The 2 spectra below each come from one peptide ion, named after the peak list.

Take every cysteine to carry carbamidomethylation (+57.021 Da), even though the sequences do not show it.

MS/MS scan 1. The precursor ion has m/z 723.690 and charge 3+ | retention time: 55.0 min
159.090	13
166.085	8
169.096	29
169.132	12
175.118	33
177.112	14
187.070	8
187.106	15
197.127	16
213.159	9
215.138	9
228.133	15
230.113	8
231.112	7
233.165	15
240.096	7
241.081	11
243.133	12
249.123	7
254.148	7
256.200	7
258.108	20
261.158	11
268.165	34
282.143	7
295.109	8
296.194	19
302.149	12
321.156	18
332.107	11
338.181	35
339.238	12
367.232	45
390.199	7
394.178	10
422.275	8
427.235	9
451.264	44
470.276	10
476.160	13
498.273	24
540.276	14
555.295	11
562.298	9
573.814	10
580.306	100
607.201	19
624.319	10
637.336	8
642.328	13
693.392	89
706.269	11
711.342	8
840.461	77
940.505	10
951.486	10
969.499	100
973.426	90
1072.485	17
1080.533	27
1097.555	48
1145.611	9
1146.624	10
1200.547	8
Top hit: APVVMGSSEDVQEFLEIYR
Reliability: 99%
Peak identities:
ion	m/z
y7	969.499
y4	580.306
b10	973.426
y5	693.392
y6	840.461
y8	1097.555
b4	367.232
y3	451.264
y2	338.181
b3	268.165
y1	175.118
b2	169.096
y8-NH3	1080.533
b5	498.273
internal-QE	258.108
internal-PVV	296.194
y2-NH3	321.156
b11	1072.485
internal-PV	197.127
internal-FL-CO	233.165
internal-VQ	228.133
y8-H2O 2+	540.276
b7	642.328
a4	339.238
internal-PV-CO	169.132
internal-LE	243.133
b6	555.295
internal-FL	261.158
internal-SED	332.107
a5	470.276
b7-H2O	624.319
y7-H2O	951.486
internal-LE-CO	215.138
internal-PVVM	427.235
y4-H2O	562.298
b8-H2O	711.342
b12	1200.547
internal-QE-CO	230.113
y4-NH3 2+	282.143
internal-EFL	390.199
internal-QE-H2O	240.096

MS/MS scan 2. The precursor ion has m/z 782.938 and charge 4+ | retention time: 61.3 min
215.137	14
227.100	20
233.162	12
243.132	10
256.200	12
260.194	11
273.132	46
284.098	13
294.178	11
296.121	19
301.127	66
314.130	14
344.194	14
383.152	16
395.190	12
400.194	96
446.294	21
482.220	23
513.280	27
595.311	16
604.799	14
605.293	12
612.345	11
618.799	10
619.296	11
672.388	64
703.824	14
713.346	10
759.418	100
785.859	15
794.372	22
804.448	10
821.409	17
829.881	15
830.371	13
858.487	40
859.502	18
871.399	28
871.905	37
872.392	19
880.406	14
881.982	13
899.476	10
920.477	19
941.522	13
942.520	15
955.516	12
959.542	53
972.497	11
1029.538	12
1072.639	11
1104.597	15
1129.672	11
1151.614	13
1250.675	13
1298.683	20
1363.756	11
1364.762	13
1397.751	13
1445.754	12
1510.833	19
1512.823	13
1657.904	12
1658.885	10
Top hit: NWVLVEKARVYYIAGFFLTVSPESVLK
Reliability: 99%
Peak identities:
ion	m/z
y7	759.418
b3	400.194
b2	301.127
y6	672.388
y9	959.542
a2	273.132
y8	858.487
b4	513.280
y4	446.294
internal-PE	227.100
internal-SPE-H2O	296.121
b5-NH3	595.311
y9-H2O isotope	942.520
y4-NH3 2+	215.137
internal-SPE	314.130
b2-NH3	284.098
y22-NH3 2+	1250.675
b15 2+	881.982
y9-H2O	941.522
b16 2+	955.516
b5	612.345
y2	260.194
y15 2+	804.448

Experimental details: Proteolysis: trypsin. The peptide ions were fragmented by HCD.